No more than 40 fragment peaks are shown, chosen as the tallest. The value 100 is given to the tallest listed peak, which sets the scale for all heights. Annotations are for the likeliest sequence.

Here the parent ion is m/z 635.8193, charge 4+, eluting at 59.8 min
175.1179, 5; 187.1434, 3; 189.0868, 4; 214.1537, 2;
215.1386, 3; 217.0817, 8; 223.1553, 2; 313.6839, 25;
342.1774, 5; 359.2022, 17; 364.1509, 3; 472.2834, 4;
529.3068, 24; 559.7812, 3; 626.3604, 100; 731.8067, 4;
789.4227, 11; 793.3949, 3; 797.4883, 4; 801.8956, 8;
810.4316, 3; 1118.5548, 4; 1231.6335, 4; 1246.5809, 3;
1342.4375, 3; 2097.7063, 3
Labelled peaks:
y6 626.3604
y6^2 313.6839
y5 529.3068
y3 359.2022
y7 789.4227
b2 217.0817
b14-H2O^2 801.8956
y3-NH3 342.1774
y1 175.1179
b8 1118.5548
b9 1231.6335
a2 189.0868
y4 472.2834
b8^2 559.7812
b3 364.1509
Call: SEFYK[GG]HIVLSGGSTMYPGLPSR [0.90]
Modifications: a diglycine remnant of ubiquitin on K5
Monoisotopic mass: 2539.2529 Da
Cleavages seen: 10 of 21
Protein's organism: Mus musculus
Measured neutral mass: 2539.248 Da
Stretches of unproven order: S1-E2, Y4-V8, S10-M15, P20-S21

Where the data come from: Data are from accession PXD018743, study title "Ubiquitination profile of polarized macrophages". Taxonomy: Mus musculus. The study profiles protein ubiquitination in mouse macrophages polarized by different stimuli. Macrophages treated with PBS (control), LPS (pro-inflammatory) or IL-4 (alternative stimulation) were subjected to ubiquitin-remnant (K-ε-GG) peptide enrichment and label-free LC-MS/MS, one run per condition. Experimental condition: material: macrophages; treatment: vehicle (PBS); extract: K-ε-GG ubiquitin remnant peptide enrichment. Peptides were generated by digestion with trypsin. The instrument in this experiment was Q Exactive; ions were fragmented by HCD.